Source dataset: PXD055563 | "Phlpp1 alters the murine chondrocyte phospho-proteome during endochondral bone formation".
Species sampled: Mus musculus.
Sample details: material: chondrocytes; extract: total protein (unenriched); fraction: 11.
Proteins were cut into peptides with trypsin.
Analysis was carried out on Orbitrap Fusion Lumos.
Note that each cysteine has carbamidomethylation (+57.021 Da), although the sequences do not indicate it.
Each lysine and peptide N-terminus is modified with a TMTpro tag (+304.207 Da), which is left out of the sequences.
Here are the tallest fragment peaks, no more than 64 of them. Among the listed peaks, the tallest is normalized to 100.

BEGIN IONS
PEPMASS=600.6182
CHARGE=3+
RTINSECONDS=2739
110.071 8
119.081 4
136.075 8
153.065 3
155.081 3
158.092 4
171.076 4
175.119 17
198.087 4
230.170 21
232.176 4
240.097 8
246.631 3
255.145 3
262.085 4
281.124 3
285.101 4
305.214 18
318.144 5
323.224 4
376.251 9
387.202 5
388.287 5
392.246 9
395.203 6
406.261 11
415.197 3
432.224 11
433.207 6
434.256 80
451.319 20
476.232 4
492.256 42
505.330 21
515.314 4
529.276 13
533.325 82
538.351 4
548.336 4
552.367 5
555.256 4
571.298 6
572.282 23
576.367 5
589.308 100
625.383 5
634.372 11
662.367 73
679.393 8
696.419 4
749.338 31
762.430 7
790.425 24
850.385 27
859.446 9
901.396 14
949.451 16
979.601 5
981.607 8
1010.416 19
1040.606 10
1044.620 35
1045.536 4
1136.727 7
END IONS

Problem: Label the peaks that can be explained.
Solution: {"y1": 175.119, "y3": 395.203, "y4": 492.256, "y4^2": 246.631, "y5": 589.308, "y6": 749.338, "y7": 850.385, "y8": 1010.416, "b1": 434.256, "b2": 533.325, "b3": 662.367, "b4": 790.425, "y1-NH3": 158.092, "y5-NH3": 572.282, "b2-H2O": 515.314, "a1": 406.261, "a2": 505.330, "a3": 634.372, "a4": 762.430, "int(PG)": 155.081, "int(CT)": 262.085, "int(PGY)": 318.144, "int(PPGY)": 415.197, "immonium Y": 136.075, "intact tag": 305.214}

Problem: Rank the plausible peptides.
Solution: EVEQCTCPPGYR
Assignment confidence: 0.99